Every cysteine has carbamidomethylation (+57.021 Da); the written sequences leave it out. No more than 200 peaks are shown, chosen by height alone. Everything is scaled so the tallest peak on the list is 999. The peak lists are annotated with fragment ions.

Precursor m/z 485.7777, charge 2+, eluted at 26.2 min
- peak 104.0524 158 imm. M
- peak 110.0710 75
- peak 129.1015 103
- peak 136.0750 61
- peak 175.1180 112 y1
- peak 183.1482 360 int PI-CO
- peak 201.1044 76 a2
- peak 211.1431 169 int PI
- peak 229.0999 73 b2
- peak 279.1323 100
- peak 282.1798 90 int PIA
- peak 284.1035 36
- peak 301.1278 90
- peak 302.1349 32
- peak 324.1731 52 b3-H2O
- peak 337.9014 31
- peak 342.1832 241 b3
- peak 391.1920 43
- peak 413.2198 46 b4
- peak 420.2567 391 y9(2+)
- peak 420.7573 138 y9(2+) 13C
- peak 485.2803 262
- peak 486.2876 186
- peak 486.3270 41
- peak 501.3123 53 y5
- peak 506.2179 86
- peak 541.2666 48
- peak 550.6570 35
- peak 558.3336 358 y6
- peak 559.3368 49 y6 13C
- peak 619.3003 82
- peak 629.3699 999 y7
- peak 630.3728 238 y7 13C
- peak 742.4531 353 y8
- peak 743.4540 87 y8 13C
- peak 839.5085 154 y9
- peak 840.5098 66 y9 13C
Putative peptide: MPIAGGAVVR
Probability: 0.99
Elemental formula: C42H75N13O11S | Theoretical neutral mass: 969.5430 Da | Intensity explained: 77% | Protein match: Uncharacterized protein (MSMEI_0387, I7FD99) | Residues: 45-54 | Precursor neutral mass: 969.541 Da

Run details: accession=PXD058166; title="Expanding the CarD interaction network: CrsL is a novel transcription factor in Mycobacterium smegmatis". The sample analysed here came from Mycolicibacterium smegmatis. Recorded for this sample: material: cells; genotype: wild type (untagged); time: stationary phase (24 h); medium: Middlebrook 7H9 with 0.2% glycerol and 0.05% Tween 80; extract: anti-FLAG immunoprecipitation eluate. Digest: trypsin. Tandem mass spectra were obtained on Orbitrap Fusion Lumos by means of HCD fragmentation.